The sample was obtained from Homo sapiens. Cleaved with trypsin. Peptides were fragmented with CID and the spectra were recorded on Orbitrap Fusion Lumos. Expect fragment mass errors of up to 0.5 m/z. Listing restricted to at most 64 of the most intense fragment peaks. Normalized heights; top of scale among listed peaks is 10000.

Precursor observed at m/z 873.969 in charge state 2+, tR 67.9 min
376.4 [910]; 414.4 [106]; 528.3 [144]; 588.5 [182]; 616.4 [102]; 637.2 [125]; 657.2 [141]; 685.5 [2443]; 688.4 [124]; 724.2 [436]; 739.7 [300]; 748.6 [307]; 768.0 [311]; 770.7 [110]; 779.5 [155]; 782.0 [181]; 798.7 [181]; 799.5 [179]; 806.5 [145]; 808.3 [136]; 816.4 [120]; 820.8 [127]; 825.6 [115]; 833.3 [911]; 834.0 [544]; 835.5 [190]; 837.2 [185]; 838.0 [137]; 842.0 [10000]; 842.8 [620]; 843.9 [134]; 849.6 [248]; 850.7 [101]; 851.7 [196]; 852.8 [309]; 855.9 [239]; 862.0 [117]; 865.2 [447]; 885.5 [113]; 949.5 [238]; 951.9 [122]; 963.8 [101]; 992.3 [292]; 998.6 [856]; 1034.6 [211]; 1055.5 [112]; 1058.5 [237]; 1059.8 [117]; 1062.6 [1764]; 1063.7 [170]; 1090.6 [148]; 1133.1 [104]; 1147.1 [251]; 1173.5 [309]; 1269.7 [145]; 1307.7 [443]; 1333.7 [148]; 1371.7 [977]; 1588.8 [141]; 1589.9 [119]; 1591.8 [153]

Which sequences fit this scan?
* [TMT6plex]-ALNC[Carbamidomethyl]M[Oxidation]NLPPDK[TMT6plex] (confidence 0.99)

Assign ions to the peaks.
y1 = 376.4, y3 = 588.5, y4 = 685.5, y10^2+ = 724.2, b5 = 835.5, b6 = 949.5, b7 = 1062.6, b10 = 1371.7, a7 = 1034.6, parent-18^2+ = 865.2, b7 isotope = 1063.7